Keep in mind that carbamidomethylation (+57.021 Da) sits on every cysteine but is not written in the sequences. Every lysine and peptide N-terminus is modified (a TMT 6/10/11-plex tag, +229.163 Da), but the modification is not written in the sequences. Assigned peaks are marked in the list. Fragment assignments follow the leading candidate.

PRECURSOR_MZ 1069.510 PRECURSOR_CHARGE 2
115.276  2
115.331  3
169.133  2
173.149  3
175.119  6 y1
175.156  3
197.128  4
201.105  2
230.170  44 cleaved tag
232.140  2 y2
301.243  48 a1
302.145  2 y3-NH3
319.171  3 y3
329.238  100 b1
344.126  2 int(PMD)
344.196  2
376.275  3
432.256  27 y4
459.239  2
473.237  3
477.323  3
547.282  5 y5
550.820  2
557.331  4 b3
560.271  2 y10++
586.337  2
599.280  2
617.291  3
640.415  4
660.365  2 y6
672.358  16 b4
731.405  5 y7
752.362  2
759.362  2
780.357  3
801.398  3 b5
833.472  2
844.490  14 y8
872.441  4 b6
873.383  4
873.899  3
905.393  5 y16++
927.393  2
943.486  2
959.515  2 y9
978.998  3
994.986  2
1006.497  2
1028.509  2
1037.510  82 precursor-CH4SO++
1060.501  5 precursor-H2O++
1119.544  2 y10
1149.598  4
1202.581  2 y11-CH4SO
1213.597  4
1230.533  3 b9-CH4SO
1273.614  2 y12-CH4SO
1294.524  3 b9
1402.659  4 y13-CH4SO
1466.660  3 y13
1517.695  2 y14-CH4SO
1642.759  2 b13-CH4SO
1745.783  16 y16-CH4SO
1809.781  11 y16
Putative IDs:
#1 VPMDEAM[Oxidation]CDIALDLSGR (confidence 0.99)
Elemental formula: C85[13C]4H149N22[15N]O31S3; Share of listed intensity explained: 84%; Backbone bonds with an ion: 15 of 16; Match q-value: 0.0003; From protein: Imidazoleglycerol-phosphate dehydratase (hisB, A0A6P1ZGS3); Location: 101-117; Residues the ladder does not order: P2-M3

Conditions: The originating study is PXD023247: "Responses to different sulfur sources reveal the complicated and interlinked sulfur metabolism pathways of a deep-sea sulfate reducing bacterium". The sample under study is from Oceanidesulfovibrio marinus. Sample conditions: run type: fraction series; strain: CS1; material: cells. Proteins were cut into peptides with trypsin. Instrument: Q Exactive Plus, HCD.